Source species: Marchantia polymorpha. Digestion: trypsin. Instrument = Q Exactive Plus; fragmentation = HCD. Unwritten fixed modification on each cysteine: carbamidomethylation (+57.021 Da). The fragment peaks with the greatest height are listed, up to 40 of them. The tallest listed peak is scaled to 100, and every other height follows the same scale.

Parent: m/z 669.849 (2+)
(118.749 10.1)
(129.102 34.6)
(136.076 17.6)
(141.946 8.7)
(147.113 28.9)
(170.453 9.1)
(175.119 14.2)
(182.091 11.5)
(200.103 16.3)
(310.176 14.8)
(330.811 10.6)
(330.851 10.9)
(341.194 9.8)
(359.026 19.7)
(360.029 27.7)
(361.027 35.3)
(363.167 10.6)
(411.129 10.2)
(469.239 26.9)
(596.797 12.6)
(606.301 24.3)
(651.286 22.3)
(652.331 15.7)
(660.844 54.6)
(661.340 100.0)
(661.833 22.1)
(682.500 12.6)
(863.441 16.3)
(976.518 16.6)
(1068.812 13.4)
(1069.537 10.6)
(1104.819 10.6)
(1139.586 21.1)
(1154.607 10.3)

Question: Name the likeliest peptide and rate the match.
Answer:
#1 QAYIEKEDSKK - 0.99

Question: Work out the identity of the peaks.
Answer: 661.340: precursor-NH3(2+) | 660.844: precursor-H2O(2+) | 129.102: y1-H2O | 147.113: y1 | 606.301: y5 | 1139.586: y9 | 136.076: immonium Y | 976.518: y8 | 200.103: b2 | 863.441: y7 | 596.797: b10(2+) | 182.091: b2-H2O | 363.167: b3

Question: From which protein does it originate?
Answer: PSP proline-rich domain-containing protein (AXG93_2145s1220, A0A176VZJ5), residues 402 to 412; the same sequence is also encoded elsewhere (other genes: 1).

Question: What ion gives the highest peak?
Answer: mz=661.340; ion=precursor-NH3(2+); description=the whole peptide after loss of ammonia

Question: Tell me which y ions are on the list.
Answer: y1, y5, y7, y8 and y9.